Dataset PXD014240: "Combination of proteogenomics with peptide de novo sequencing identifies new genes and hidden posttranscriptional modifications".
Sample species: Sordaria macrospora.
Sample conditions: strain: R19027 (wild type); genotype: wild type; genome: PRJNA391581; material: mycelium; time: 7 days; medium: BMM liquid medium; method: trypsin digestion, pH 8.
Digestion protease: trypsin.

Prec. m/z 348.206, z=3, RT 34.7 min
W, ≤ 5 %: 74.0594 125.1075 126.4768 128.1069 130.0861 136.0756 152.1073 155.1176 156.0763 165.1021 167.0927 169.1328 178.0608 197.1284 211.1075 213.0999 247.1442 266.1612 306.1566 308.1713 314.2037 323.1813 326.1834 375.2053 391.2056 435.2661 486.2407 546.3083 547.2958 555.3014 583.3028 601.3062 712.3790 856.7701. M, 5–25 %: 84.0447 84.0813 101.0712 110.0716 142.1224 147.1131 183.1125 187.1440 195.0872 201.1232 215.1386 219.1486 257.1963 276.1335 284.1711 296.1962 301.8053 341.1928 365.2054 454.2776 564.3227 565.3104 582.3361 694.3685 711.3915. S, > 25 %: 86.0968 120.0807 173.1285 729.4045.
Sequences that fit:
- LTVFQLGHK: 0.99
PTMs: none | Theoretical neutral mass: 1041.5971 Da | Intensity explained: 84% | Protein's organism: Sordaria macrospora | Order taken from the database: L1-T2
Ion assignments: {"86.0968": "imm L/I", "173.1285": "internal-TV-CO", "729.4045": "y6+", "120.0807": "imm F", "454.2776": "y4+", "341.1928": "y3+", "187.1440": "a2+", "201.1232": "internal-TV", "219.1486": "internal-VF-CO", "565.3104": "y5-NH3+", "582.3361": "y5+", "195.0872": "internal-GH", "84.0447": "imm Q-NH3", "101.0712": "imm Q", "296.1962": "b3-H2O+", "284.1711": "y2+", "276.1335": "internal-FQ", "183.1125": "internal-TV-H2O", "215.1386": "b2+", "110.0716": "imm H", "365.2054": "y6++", "147.1131": "y1+", "84.0813": "imm K-NH3", "197.1284": "b2-H2O+", "266.1612": "y2-H2O+", "74.0594": "y1++", "130.0861": "y1-NH3+", "247.1442": "internal-VF", "308.1713": "internal-LGH", "712.3790": "y6-NH3+", "323.1813": "y3-H2O+", "314.2037": "b3+", "167.0927": "internal-GH-CO", "375.2053": "internal-VFQ"}